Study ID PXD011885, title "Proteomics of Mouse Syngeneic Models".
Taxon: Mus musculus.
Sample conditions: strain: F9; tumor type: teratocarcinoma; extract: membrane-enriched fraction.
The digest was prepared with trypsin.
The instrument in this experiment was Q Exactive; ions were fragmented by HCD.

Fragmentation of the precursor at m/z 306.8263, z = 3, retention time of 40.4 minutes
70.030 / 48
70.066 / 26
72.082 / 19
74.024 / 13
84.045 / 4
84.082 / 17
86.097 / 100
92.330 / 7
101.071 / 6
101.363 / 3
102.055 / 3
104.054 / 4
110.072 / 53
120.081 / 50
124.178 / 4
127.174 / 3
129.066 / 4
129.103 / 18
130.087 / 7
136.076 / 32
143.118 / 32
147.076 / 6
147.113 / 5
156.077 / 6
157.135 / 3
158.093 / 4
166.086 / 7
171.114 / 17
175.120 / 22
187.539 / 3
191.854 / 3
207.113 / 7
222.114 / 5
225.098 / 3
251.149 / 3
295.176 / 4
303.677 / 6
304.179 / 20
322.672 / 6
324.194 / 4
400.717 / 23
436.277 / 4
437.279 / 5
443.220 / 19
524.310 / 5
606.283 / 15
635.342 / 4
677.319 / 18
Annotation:
- y1, 175.120
- y3, 443.220
- y3^2+, 222.114
- y4, 606.283
- y5, 677.319
- b2, 129.066
- y1-NH3, 158.093
- b4-H2O, 295.176
- a2, 101.071
- int(GL-CO), 143.118
- int(GL), 171.114
- Imm-L/I, 86.097
- Imm-M, 104.054
- Imm-H, 110.072
- Imm-Y, 136.076
Sequence: AGLAYHMR [confident, 98%]
PTMs: none
Chemical formula: C40H63N13O10S
Error: +3.2 ppm
Intensity explained: 49%
Order taken from the database: A1-G2, H6-M7